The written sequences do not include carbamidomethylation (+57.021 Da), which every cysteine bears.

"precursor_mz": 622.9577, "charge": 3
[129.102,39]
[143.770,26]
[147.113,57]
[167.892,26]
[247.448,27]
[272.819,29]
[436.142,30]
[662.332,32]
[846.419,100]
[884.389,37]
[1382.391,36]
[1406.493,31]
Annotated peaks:
* 147.113 = y1
* 662.332 = y6
* 846.419 = y8
* 884.389 = b8
* 129.102 = y1-H2O
Call: HTRESDTGHPSPTDTTK - probable
PTMs: none
Elemental formula: C75H119N25O31
Error: +0.5 ppm
Bond coverage: 4 of 16
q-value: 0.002
Source protein: Dnaj-like protein (LtaPh_3011400, A0A640KMY6)
Residues whose order the peaks leave open: H1-G8, P10-S11, P12-T16

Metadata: Species in the dataset: Leishmania tarentolae and Trypanosoma cruzi cruzi. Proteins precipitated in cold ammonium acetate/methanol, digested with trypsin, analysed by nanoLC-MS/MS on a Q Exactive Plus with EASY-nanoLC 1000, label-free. Proteolysis: trypsin. Ions fragmented via HCD.